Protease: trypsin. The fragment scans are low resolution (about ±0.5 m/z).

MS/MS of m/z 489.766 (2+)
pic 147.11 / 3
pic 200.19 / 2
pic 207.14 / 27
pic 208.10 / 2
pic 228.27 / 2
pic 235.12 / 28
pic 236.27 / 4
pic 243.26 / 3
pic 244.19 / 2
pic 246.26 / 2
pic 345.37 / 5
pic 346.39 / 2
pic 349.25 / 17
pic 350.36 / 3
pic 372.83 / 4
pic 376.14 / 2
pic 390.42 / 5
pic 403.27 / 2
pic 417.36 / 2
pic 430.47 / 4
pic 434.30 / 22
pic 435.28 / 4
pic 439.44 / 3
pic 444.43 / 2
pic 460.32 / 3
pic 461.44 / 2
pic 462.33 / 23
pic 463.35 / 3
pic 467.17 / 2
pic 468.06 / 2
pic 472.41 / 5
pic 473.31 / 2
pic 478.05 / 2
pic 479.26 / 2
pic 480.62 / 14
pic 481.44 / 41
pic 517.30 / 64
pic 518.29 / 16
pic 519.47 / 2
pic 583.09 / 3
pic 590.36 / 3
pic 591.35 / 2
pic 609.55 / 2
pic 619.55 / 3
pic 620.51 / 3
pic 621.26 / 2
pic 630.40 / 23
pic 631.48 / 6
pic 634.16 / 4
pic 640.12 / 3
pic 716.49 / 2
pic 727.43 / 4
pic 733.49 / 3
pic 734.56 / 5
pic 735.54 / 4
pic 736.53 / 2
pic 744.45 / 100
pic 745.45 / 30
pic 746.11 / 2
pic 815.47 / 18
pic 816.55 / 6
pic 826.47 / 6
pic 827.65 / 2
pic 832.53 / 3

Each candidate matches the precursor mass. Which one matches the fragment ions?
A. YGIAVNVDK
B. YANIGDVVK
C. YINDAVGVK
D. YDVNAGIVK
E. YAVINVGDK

Candidate B, YANIGDVVK. Series b and y, matched ions: 3 for A, 16 for B, 6 for C, 8 for D and 6 for E.

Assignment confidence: 99%
Fragment matches: 147.11 [y1], 345.37 [y3], 460.32 [y4], 517.30 [y5], 630.40 [y6], 744.45 [y7], 372.83 [y7++], 815.47 [y8], 235.12 [b2], 349.25 [b3], 462.33 [b4], 733.49 [b7], 832.53 [b8], 727.43 [y7-NH3], 207.14 [a2], 434.30 [a4], 480.62 [parent-H2O++], 350.36 [b3 isotope], 463.35 [b4 isotope], 518.29 [y5 isotope], 631.48 [y6 isotope], 745.45 [y7 isotope], 816.55 [y8 isotope]